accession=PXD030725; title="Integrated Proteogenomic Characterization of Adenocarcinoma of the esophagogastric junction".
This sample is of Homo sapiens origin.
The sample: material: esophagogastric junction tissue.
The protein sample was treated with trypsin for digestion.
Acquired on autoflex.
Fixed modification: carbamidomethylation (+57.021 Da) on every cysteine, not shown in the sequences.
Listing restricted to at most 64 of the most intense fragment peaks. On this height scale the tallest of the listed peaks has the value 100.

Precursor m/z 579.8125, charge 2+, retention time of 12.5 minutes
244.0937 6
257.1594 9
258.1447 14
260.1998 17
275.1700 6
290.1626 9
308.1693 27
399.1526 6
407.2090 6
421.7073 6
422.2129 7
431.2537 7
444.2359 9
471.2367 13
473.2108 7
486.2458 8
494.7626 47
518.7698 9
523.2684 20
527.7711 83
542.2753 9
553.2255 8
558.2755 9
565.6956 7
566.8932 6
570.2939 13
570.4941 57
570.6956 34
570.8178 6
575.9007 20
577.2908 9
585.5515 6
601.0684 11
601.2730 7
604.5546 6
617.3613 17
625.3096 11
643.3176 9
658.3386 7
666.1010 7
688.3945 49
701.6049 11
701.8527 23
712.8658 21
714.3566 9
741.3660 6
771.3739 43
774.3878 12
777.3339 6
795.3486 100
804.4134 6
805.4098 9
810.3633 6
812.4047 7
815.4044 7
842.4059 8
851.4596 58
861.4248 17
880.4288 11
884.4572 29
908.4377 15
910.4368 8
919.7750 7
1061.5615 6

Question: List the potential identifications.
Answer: {"LGHYATQLQK": "99%"}

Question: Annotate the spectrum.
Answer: y2 275.1700; y5 617.3613; y6 688.3945; y7 851.4596; y8++ 494.7626; y9++ 523.2684; b3 308.1693; b4 471.2367; b5 542.2753; b6 643.3176; b7 771.3739; b8 884.4572; y2-H2O 257.1594; y2-NH3 258.1447; y8-NH3++ 486.2458; b3-H2O 290.1626; b6-H2O 625.3096; internal HYAT 473.2108

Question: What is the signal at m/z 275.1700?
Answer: m/z 275.1700 is due to y2, that is, the last 2 residues (QK), charge 1+.